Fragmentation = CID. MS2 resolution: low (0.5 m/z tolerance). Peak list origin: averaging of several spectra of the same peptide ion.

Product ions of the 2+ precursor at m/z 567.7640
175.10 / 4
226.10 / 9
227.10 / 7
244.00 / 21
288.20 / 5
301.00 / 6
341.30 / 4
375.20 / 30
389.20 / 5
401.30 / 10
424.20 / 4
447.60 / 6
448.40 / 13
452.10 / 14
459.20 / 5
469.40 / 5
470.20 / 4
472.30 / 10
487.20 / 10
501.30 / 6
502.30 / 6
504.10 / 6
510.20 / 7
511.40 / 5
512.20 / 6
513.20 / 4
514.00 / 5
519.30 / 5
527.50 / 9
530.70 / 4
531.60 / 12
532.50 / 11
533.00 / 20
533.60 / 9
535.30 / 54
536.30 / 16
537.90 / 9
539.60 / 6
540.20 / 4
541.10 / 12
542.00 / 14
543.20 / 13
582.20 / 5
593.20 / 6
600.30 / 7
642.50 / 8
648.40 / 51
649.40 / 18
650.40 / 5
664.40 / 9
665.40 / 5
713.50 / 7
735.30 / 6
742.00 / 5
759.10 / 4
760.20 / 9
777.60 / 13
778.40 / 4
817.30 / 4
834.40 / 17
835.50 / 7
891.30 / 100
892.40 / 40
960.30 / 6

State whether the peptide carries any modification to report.
Yes. To be listed: carbamidomethylation on C7.

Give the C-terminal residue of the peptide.
Arginine, i.e. R.

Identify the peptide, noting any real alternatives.
DQGGELC(+57.02)SLR
Probability: 0.99

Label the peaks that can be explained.
y1 = 175.10; b2-H2O = 226.10; b2 = 244.00; y2 = 288.20; b3 = 301.00; y3 = 375.20; y6++ = 389.20; a5 = 459.20; b5 = 487.20; y4 = 535.30; y4 isotope = 536.30; b6-H2O = 582.20; b6 = 600.30; y5 = 648.40; y5 isotope = 649.40; b7 = 760.20; y6 = 777.60; y6 isotope = 778.40; y7-NH3 = 817.30; y7 = 834.40; y7 isotope = 835.50; y8 = 891.30; y8 isotope = 892.40; b9 = 960.30

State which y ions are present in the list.
y1, y2, y3, y4, y5, y6, y7 and y8.

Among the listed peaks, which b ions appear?
b2, b3, b5, b6, b7 and b9.